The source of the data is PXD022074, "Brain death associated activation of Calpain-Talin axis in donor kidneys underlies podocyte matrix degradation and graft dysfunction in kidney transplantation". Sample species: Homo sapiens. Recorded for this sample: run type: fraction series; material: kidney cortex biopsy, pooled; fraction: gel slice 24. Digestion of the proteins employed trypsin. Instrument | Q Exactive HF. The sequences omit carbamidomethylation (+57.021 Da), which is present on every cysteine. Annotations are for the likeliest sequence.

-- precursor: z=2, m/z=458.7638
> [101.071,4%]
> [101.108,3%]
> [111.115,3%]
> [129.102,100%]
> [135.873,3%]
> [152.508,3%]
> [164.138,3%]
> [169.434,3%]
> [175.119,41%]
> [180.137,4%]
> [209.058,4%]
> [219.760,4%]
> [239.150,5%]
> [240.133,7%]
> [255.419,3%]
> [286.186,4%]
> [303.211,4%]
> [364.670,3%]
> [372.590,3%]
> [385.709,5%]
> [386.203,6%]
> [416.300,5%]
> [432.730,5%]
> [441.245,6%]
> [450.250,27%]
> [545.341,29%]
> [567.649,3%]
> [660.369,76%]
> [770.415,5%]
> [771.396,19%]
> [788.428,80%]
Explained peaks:
  101.071 immonium Q
  101.108 a(1)
  175.119 y(1)
  239.150 b(2)-H2O
  240.133 b(2)-NH3
  286.186 y(2)-NH3
  303.211 y(2)
  385.709 y(6)-H2O++
  386.203 y(6)-NH3++
  416.300 y(3)
  450.250 parent-NH3++
  545.341 y(4)
  660.369 y(5)
  770.415 y(6)-H2O
  771.396 y(6)-NH3
  788.428 y(6)
Top candidate: KQDELKR (99%)
Molecular formula: C38H69N13O13
Theoretical neutral mass: 915.5138 Da
Order not shown by the fragments: none